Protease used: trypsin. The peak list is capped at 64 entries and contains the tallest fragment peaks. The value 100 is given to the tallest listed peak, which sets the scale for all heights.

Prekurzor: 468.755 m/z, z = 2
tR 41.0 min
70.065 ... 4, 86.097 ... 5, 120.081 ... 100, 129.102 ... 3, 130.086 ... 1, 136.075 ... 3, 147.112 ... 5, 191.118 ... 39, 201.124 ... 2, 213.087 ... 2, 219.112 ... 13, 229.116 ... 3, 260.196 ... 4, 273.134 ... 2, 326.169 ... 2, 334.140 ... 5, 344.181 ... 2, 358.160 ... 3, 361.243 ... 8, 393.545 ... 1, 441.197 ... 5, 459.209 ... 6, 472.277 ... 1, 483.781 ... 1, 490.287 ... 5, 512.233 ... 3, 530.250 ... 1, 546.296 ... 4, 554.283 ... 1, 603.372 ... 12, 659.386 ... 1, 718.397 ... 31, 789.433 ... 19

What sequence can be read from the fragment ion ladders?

The precursor's neutral mass is 935.495 Da, given m/z 468.755 and charge 2+.

In the y series, reading runs from the C-terminus and begins at water plus a proton (19.018):
y1 147.112: +128.094 = K
y2 260.196: +113.084 = L/I
y3 361.243: +101.047 = T
y4 490.287: +129.044 = E
y5 603.372: +113.085 = L/I
y6 718.397: +115.025 = D
y7 789.433: +71.036 = A
Intact peptide (MH+) less the final y ion: 147.07 = F

Here is the b series, read from the N-terminus and starting from a proton (1.007):
b2 219.112: +218.105 = a gap, perhaps A + F
b3 334.140: +115.028 = D

Record: peptide FADLETLK, matched; mass 935.496 Da, calculated. These steps cannot tell L from I.

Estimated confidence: confident
Peak identities:
86.097 Imm-L/I
120.081 Imm-F
129.102 y1-H2O
130.086 y1-NH3
147.112 y1
191.118 a2
201.124 DL-CO internal
219.112 b2
229.116 DL internal
260.196 y2
326.169 LET-H2O internal
334.140 b3
344.181 LET internal
358.160 DLE internal
361.243 y3
459.209 DLET internal
472.277 y4-H2O
490.287 y4
603.372 y5
718.397 y6
789.433 y7